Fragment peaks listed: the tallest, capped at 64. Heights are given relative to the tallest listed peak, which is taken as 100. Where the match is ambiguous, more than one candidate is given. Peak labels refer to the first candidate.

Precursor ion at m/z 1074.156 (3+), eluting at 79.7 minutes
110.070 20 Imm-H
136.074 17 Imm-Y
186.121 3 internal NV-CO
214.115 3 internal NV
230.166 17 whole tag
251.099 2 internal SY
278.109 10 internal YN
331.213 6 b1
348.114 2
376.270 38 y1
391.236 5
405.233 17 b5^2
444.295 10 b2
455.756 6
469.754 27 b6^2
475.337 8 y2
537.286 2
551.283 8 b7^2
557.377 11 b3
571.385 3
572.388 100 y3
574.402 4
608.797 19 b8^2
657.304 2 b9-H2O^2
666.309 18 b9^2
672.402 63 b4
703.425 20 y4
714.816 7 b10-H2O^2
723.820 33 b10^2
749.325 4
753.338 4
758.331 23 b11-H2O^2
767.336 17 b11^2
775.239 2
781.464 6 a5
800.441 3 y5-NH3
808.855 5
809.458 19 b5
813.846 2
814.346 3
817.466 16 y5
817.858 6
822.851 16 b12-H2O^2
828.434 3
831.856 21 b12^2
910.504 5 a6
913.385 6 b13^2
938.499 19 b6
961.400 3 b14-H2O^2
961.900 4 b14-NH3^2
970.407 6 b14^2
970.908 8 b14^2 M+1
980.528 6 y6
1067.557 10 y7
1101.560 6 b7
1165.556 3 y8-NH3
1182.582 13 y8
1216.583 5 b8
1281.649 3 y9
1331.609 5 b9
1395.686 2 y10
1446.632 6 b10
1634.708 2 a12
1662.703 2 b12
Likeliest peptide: (tmt)-TLLDHEYDDDSEYNVDSYNMPVK(tmt) - very high
Modified residues: a TMT 6/10/11-plex tag on the N-terminus and a TMT 6/10/11-plex tag on K23
Molecular formula: C135[13C]8H212N30[15N]2O50S
Theoretical neutral mass: 3219.4960 Da
Share of listed intensity explained: 93%
Organism: Mus musculus
Measured neutral mass: 3219.446 Da

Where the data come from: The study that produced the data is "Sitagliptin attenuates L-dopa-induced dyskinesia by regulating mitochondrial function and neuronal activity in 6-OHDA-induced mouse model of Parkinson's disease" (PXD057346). The specimen is from Mus musculus. Experimental condition: run type: fraction series; material: striatum; mixed conditions: vehicle + L-dopa and sitagliptin + L-dopa; fraction: fraction 07. The enzyme used for digestion was trypsin. Measured on Orbitrap Exploris 240 (HCD).